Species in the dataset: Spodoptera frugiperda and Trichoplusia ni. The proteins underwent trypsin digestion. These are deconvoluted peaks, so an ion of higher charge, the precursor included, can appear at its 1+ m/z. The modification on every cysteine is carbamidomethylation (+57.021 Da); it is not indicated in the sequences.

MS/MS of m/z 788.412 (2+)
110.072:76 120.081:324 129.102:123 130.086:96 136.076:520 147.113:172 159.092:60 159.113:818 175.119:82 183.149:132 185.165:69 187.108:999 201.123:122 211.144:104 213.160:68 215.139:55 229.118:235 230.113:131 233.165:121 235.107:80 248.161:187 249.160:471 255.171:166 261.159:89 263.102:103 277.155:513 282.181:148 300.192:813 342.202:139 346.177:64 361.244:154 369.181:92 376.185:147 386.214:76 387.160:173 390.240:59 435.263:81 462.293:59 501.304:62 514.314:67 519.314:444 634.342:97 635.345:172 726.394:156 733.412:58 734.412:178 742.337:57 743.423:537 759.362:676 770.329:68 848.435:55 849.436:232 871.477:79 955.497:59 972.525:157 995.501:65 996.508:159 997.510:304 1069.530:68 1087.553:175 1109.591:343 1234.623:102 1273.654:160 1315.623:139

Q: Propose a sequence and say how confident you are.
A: LDLFDTQPFLRPN [99%]

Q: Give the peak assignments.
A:
F immonium 120.081
a2 201.123
b2 229.118
y2 230.113
b3 342.202
y3 386.214
y6-NH3 726.394
y6 743.423
y7 871.477
y8-NH3 955.497
y8 972.525
y9 1087.553
y10 1234.623

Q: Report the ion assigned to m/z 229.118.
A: m/z: 229.118 | Ion: b2 | Description: the first 2 residues (LD), charge 1+

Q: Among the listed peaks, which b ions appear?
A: b2 and b3.

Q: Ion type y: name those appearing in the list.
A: y2, y3, y6, y7, y8, y9 and y10.